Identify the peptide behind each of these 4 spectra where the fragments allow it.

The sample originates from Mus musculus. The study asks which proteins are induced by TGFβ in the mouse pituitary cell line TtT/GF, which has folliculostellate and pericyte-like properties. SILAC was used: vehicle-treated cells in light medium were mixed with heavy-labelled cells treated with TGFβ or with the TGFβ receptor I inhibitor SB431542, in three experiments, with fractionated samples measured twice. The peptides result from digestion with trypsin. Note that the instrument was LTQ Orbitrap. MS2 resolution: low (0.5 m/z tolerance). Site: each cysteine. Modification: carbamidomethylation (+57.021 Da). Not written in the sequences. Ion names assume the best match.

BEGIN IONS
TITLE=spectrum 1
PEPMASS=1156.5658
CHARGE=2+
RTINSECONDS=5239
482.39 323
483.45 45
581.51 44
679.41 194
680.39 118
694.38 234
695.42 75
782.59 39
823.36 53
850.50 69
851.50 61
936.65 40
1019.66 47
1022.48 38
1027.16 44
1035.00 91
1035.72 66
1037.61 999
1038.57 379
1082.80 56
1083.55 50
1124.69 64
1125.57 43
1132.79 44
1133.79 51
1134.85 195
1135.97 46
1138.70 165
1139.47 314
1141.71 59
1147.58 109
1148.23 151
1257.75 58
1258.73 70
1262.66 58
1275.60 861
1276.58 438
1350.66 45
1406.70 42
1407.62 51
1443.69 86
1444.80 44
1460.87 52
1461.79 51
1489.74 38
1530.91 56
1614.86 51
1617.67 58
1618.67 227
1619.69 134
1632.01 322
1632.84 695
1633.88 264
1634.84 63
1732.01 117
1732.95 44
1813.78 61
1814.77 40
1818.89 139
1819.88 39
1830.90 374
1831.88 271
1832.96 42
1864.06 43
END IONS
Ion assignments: [(694.38, "y6"), (823.36, "y7 +E"), (936.65, "y8 +L"), (1037.61, "y9 +T"), (1443.69, "y12 +YQD"), (1617.67, "y14 +SS"), (1732.01, "y15 +N"), (1830.90, "y16 +V"), (482.39, "b4"), (581.51, "b5 +V"), (695.42, "b6 +N"), (782.59, "b7 +S"), (1275.60, "b11"), (1489.74, "b13 +TL"), (1618.67, "b14 +E"), (1019.66, "y9-H2O"), (1262.66, "y11-H2O"), (1813.78, "y16-NH3"), (1257.75, "b11-H2O"), (1258.73, "b11-NH3"), (1147.58, "precursor-H2O^2+"), (483.45, "b4 13C"), (1038.57, "y9 13C"), (1276.58, "b11 13C"), (1444.80, "y12 13C"), (1619.69, "b14 13C"), (1732.95, "y15 13C"), (1814.77, "y16-NH3 13C"), (1831.88, "y16 13C")]
Rank 1: LRPDVNSSYQDTLEFLMAGR (firm, 99%)

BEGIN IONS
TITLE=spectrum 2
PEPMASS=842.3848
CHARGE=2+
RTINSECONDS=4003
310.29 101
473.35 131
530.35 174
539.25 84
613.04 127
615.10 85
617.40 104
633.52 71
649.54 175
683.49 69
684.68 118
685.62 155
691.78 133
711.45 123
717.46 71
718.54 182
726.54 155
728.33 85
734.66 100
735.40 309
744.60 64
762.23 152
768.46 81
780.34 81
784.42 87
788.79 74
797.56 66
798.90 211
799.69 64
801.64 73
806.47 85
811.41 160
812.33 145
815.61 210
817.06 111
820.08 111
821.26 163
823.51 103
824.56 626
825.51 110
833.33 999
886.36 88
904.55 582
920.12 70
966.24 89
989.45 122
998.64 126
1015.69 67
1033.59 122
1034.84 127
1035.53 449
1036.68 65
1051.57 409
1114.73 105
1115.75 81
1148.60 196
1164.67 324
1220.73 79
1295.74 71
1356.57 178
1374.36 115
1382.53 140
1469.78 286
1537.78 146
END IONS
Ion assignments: [(310.29, "y2 +YK"), (473.35, "y3 +Y"), (530.35, "y4 +G"), (617.40, "y5 +S"), (718.54, "y6 +T"), (904.55, "y8 +AD"), (1051.57, "y9 +M(ox)"), (1164.67, "y10 +I"), (1295.74, "y11 +M"), (1469.78, "y13 +SS"), (735.40, "y13^2+"), (633.52, "b6"), (780.34, "b7 +M(ox)"), (1537.78, "b14"), (1033.59, "y9-H2O"), (726.54, "y13-H2O^2+"), (823.51, "a8")]
Rank 1: TLSSMIM(ox)ADTSGYYK (tentative, 50%); or TLSSM(ox)IMADTSGYYK (tentative, 50%)

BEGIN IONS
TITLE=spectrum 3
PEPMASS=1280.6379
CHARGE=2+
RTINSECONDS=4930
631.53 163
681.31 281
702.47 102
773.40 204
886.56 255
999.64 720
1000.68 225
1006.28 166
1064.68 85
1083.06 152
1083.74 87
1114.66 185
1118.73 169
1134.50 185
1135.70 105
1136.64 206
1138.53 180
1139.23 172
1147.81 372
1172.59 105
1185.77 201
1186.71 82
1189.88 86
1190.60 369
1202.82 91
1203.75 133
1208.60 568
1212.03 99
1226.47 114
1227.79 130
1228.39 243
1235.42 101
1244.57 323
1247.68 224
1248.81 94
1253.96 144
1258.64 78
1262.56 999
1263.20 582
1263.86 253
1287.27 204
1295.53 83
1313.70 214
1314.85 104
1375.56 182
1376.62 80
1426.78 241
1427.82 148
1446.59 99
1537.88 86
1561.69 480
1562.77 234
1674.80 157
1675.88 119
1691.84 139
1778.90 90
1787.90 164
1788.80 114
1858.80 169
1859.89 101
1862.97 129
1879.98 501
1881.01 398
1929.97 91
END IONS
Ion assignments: [(702.47, "y6"), (773.40, "y7 +A"), (886.56, "y8 +L"), (999.64, "y9 +I"), (1114.66, "y10 +D"), (1185.77, "y11 +A"), (1313.70, "y12 +Q"), (1426.78, "y13 +L"), (1691.84, "y15 +HQ"), (1778.90, "y16 +S"), (1879.98, "y17 +T"), (1083.06, "y20^2+ +GLD"), (1147.81, "y21^2+ +E"), (681.31, "b6"), (1134.50, "b10"), (1247.68, "b11 +L"), (1375.56, "b12 +Q"), (1446.59, "b13 +A"), (1561.69, "b14 +D"), (1674.80, "b15 +I"), (1787.90, "b16 +L"), (1858.80, "b17 +A"), (1929.97, "b18 +A"), (1537.88, "y14-NH3"), (1862.97, "y17-NH3"), (1000.68, "y9 13C"), (1186.71, "y11 13C"), (1248.81, "b11 13C"), (1314.85, "y12 13C"), (1376.62, "b12 13C"), (1427.82, "y13 13C"), (1562.77, "b14 13C"), (1675.88, "b15 13C"), (1788.80, "b16 13C"), (1859.89, "b17 13C"), (1881.01, "y17 13C")]
Rank 1: HEEGLDTSHQLQADILAATQNLR (firm, 99%)

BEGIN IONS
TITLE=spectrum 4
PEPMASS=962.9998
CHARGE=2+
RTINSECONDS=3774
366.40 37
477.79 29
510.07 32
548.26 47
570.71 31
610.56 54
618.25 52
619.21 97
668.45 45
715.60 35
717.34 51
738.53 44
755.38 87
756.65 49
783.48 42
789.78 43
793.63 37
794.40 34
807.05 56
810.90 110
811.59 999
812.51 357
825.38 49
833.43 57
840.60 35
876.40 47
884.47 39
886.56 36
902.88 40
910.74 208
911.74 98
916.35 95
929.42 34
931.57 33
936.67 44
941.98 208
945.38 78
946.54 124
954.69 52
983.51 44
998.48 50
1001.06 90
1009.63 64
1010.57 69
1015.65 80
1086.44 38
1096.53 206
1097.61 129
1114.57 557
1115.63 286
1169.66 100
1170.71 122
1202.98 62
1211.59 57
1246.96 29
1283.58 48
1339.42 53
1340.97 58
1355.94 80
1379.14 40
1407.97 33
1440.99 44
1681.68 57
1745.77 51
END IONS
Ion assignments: none
Rank 1: no peptide assigned